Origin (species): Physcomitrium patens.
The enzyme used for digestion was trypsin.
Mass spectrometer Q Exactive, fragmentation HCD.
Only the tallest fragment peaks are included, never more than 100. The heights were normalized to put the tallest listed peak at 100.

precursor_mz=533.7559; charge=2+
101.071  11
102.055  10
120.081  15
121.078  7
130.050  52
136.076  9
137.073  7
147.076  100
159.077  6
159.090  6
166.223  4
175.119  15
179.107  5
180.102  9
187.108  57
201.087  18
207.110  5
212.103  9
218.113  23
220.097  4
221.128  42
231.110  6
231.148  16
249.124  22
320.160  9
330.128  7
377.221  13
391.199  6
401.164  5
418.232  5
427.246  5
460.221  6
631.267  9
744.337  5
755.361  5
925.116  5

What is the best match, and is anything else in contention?
TFAAEEISAQ
Est. probability: 99%
Alternative assignments: nothing close

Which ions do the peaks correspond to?
101.071 → immonium Q
102.055 → immonium E
120.081 → immonium F
130.050 → y1-NH3
147.076 → y1
159.077 → int. SA
201.087 → y2-NH3
218.113 → y2
221.128 → a2
231.110 → b2-H2O
249.124 → b2
320.160 → b3
330.128 → int. AEE
391.199 → b4
401.164 → int. AAEE
418.232 → y4
631.267 → b6-H2O

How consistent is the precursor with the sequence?
The calculated value is m/z 533.7562, and the resulting error is -0.6 ppm.

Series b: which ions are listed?
b2, b3 and b4.